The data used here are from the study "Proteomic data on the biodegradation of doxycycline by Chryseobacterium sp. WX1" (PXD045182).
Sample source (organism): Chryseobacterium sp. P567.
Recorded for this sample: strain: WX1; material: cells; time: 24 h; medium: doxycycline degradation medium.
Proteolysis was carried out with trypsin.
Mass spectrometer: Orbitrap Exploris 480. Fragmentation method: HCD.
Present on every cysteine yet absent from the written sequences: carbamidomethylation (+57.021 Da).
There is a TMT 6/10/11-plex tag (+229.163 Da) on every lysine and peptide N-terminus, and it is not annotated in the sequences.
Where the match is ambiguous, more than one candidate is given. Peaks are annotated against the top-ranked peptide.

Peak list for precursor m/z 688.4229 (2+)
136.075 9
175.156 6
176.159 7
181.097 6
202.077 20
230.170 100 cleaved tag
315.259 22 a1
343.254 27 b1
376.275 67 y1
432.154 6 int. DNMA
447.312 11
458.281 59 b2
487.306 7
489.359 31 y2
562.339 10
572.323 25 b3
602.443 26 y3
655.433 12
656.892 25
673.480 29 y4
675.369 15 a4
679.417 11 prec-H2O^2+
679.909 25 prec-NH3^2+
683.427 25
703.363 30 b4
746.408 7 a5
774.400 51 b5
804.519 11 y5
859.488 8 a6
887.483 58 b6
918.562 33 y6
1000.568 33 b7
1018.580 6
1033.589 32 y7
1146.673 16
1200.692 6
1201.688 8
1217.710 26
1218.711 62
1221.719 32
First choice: IDNMALIK - 99%
Mods: only the fixed ones | Elemental formula: C56[13C]8H112N12[15N]2O16S | Precursor neutral mass: 1374.831 Da